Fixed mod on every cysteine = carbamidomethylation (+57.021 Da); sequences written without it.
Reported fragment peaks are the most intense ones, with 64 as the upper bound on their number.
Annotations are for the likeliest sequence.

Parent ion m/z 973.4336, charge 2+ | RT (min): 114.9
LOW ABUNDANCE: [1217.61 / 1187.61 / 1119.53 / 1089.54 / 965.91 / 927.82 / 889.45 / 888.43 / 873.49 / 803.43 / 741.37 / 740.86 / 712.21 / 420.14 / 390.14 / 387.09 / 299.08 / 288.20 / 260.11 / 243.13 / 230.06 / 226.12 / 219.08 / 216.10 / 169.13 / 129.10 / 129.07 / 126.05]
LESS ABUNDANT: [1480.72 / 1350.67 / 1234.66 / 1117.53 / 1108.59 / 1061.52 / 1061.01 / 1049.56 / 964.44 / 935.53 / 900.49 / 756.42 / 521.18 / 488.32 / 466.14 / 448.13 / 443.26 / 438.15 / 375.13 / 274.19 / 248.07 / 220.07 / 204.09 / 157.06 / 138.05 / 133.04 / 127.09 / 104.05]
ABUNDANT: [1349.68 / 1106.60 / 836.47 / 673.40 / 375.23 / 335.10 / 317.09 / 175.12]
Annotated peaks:
y1 +R 175.12
y2 +V 274.19
y3 +T 375.23
y4 +I 488.32
y6 +GQ 673.40
y7 +Y 836.47
y8 +V 935.53
y9 +N 1049.56
y10 +G 1106.60
y11 +Q 1234.66
y12 +N[Deamidated] 1349.68
y13 +M 1480.72
y13^2 740.86
b2 +CS 248.07
b3 +S 335.10
b4 +M 466.14
b6 +MN[Deamidated] 712.21
y11-17 1217.61
b2-18 230.06
b3-18 317.09
b4-18 448.13
a1 133.04
a2 220.07
a4 438.15
SM internal 219.08
MN[Deamidated]Q internal 375.13
imm. M 104.05
Call: CSSMMN[Deamidated]QGNVYGQITVR
Assignment confidence: 99%
Modifications: deamidation on N6
Chemical formula: C78H128N24O28S3
Calculated monoisotopic mass: 1944.8492 Da
Intensity explained: 68%
Bond coverage: 14 of 16
Protein match: Large ribosomal subunit protein mL45 (MRPL45, Q9BRJ2)
Location: 199-215
Protein's organism: Homo sapiens
Observed mass: 1944.853 Da
Order not fixed by the main ion series: C1-S2, G12-Q13

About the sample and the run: Sample species: Homo sapiens. The sample: material: colorectal tissue, microdissected cells (FFPE); clinical group: adenoma. The proteins underwent trypsin digestion. Fragmentation | HCD.